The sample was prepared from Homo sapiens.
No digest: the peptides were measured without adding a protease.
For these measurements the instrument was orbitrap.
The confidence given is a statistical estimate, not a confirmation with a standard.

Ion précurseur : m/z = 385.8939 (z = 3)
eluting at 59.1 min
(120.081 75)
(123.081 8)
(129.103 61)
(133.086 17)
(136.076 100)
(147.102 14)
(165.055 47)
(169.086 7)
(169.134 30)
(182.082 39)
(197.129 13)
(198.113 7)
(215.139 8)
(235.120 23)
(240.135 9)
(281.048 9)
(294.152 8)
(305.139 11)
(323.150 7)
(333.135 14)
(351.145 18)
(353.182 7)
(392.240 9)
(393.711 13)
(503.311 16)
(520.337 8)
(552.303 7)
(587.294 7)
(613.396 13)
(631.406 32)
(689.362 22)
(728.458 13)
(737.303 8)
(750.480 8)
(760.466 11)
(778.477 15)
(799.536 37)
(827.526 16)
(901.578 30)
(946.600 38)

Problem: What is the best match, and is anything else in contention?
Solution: RAFKKPVFY (0.99)

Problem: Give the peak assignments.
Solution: 182.082 y(1)+, 503.311 b(4)+, 631.406 b(5)+, 728.458 b(6)+, 827.526 b(7)+, 613.396 b(5)-H2O+, 799.536 a(7)+, 120.081 imm(F), 136.076 imm(Y)

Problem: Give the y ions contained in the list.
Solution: y1.